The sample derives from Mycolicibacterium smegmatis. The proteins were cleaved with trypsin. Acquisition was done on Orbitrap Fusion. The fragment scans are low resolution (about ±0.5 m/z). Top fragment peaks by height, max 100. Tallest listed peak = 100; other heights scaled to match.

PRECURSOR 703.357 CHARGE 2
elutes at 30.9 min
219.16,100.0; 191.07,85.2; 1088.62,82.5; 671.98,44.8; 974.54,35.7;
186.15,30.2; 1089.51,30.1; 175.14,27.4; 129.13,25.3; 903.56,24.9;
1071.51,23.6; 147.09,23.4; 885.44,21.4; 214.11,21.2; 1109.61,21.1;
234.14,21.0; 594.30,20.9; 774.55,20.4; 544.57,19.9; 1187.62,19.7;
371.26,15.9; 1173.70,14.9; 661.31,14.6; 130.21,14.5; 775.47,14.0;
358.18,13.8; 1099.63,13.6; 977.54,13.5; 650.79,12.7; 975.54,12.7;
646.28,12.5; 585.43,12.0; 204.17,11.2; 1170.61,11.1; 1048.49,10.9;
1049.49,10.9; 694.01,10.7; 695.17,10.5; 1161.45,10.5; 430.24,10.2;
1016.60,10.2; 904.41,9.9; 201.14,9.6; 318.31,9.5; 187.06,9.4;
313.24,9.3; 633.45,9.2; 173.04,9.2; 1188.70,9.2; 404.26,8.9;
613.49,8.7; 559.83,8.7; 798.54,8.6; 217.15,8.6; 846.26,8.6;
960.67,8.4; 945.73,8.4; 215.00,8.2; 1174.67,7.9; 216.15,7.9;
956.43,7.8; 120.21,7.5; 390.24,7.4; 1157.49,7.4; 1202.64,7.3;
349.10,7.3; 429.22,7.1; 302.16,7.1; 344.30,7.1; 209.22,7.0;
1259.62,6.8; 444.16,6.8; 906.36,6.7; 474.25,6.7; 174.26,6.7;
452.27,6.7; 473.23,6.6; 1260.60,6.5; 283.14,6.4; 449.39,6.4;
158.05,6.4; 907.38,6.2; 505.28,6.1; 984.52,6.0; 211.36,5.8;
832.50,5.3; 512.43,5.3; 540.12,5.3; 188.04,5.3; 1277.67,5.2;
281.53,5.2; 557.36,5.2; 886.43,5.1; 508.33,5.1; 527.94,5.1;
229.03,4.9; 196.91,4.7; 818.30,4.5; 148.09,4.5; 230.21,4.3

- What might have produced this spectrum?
  AFVNAELRDGEGK
Certainty: very high

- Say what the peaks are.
  147.09 y1, 204.17 y2, 390.24 y4, 505.28 y5, 661.31 y6, 774.55 y7, 903.56 y8, 452.27 y8++, 974.54 y9, 1088.62 y10, 1187.62 y11, 594.30 y11++, 219.16 b2, 318.31 b3, 1016.60 b9, 1202.64 b11, 1259.62 b12, 129.13 y1-H2O, 186.15 y2-H2O, 885.44 y8-H2O, 956.43 y9-H2O, 1071.51 y10-NH3, 1170.61 y11-NH3, 201.14 b2-H2O, 191.07 a2, 404.26 a4, 120.21 Imm-F, 904.41 y8 isotope, 975.54 y9 isotope, 1089.51 y10 isotope, 1188.70 y11 isotope, 1260.60 b12 isotope

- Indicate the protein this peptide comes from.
  Acyl-coenzyme A thioesterase THEM4 (MSMEG_0760, A0QQH8), residues 187 to 199.

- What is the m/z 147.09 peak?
  At m/z 147.09: y1, corresponding to the last residue (K), charge 1+.

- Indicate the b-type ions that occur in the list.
  b2, b3, b9, b11 and b12.

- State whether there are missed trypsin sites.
  Yes; the enzyme missed 1, after R8.